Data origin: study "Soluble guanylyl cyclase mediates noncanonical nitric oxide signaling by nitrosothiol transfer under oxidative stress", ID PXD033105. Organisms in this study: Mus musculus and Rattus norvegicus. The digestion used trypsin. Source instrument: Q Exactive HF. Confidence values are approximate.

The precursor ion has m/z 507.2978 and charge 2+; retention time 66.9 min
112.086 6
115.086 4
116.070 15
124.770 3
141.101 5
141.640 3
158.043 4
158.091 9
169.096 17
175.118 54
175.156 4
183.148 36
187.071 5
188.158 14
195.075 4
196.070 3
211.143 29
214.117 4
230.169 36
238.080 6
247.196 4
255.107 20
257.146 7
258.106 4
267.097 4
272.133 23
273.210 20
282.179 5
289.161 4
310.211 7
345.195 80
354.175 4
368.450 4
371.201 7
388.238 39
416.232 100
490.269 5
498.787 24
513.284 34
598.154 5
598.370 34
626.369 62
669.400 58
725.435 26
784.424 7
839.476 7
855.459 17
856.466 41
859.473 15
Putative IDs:
1. (+229.16)-DAPIVNR	very strong, 99%
PTMs: a TMT 6/10/11-plex tag on the N-terminus; Molecular formula: C41[13C]4H77N12[15N]O13; Calculated mass: 1012.5868 Da; Precursor error: -5.7 ppm; Explained intensity: 76%; Bond coverage: 6 of 6; Order not shown by the fragments: none
Peak annotations:
mz,ion
175.118,y1
289.161,y2
669.400,y6
345.195,b1
416.232,b2
513.284,b3
626.369,b4
725.435,b5
839.476,b6
158.091,y1-NH3
272.133,y2-NH3
371.201,y3-NH3
388.238,a2
598.370,a4
498.787,precursor-NH3 2+
141.101,int AP-CO
169.096,int AP
183.148,int PI-CO
211.143,int PI
214.117,int VN
282.179,int API
310.211,int PIV
112.086,Imm-R-NH3
230.169,cleaved tag